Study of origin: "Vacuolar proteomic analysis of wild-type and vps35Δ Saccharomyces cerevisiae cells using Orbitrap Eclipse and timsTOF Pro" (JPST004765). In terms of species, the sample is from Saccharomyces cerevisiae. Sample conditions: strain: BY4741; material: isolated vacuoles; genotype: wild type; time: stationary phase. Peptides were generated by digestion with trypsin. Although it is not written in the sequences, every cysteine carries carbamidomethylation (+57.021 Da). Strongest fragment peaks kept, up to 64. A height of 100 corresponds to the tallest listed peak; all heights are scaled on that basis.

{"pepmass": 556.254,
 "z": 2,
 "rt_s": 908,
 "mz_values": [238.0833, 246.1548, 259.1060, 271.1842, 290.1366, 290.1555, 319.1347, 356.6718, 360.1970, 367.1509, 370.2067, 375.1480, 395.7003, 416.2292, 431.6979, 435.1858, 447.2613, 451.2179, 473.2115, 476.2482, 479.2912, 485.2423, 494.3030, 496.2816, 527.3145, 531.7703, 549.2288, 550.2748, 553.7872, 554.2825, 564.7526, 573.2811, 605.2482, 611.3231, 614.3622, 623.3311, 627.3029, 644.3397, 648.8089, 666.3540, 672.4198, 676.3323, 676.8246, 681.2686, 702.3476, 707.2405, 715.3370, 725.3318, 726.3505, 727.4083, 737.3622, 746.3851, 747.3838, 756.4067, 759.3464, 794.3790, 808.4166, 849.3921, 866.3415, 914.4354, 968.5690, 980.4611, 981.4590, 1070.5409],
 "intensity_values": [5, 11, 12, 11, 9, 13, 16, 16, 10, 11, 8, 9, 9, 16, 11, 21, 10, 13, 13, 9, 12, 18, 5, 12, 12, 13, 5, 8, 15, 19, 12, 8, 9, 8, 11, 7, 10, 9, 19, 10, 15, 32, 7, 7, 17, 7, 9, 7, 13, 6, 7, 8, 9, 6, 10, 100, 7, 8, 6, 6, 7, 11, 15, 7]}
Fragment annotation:
246.1548,y2 +AR
737.3622,y6
794.3790,y7 +G
980.4611,y8 +W
375.1480,b3 +MWG
866.3415,b7
605.2482,b5-H2O
290.1366,a2
Sequence: MWGTFQDAR
Posterior probability: 95%
PTMs: none
Formula: C49H70N14O14S
Monoisotopic mass: 1110.4917 Da
Intensity explained: 21%
Bonds covered: 4 of 8
Protein: cAMP-dependent protein kinase type 2 (TPK2, P06245)
Neutral mass: 1110.493 Da
Order not shown by the fragments: T4-D7, A8-R9